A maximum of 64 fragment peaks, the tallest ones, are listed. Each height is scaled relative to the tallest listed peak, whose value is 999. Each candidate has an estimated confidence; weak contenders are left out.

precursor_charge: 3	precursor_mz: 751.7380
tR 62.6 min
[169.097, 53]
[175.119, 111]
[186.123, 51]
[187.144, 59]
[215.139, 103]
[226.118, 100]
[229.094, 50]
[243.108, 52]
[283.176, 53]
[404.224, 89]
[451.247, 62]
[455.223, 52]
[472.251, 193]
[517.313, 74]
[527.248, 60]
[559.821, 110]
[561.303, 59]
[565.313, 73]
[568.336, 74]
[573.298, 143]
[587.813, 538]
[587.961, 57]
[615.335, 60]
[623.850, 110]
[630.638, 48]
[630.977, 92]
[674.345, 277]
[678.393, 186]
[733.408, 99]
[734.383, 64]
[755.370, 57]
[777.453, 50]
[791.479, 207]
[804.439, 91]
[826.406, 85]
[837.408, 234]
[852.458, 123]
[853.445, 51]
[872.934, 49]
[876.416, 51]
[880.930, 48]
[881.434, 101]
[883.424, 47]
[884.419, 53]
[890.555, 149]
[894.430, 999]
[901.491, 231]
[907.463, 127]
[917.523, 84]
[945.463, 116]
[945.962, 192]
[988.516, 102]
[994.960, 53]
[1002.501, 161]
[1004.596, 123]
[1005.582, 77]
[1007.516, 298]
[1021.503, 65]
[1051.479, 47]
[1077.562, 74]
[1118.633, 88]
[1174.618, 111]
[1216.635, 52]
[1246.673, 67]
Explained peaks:
m/z 175.119: y1 +R
m/z 472.251: y4 +PAE
m/z 573.298: y5 +T
m/z 674.345: y6 +T
m/z 837.408: y7 +Y
m/z 894.430: y8 +G
m/z 1007.516: y9 +L
m/z 565.313: b6
m/z 678.393: b7 +L
m/z 791.479: b8 +I
m/z 890.555: b9 +V
m/z 1004.596: b10 +N
m/z 1118.633: b11 +N
m/z 559.821: b11²⁺
m/z 1246.673: b12 +Q
m/z 623.850: b12²⁺
m/z 455.223: y4-NH3
m/z 876.416: y8-H2O
m/z 615.335: b12-NH3²⁺
m/z 169.097: internal PA
m/z 229.094: internal NN
m/z 243.108: internal NQ
Best match: IGGSIHLIVNNQLGYTTPAER, very strong
PTMs: none
Monoisotopic mass: 2252.1913 Da
Precursor mass error: +0.4 ppm
Share of listed intensity explained: 48%
Cleavages seen: 13 of 20
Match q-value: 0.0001
From protein: 2-oxoadipate dehydrogenase complex component E1 (Dhtkd1, A2ATU0)
Residues: 357-377
Species: Mus musculus

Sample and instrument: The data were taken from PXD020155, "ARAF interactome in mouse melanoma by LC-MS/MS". The sample was obtained from Mus musculus. Conditions of this sample: strain: NRAS-mutated mouse melanoma cells; material: cultured melanoma cells; medium: HAM F-12 with 10% fetal bovine serum; extract: anti-ARAF immunoprecipitation, on-bead tryptic digest. The proteins underwent trypsin digestion. Data were collected with HCD fragmentation on Q Exactive HF-X.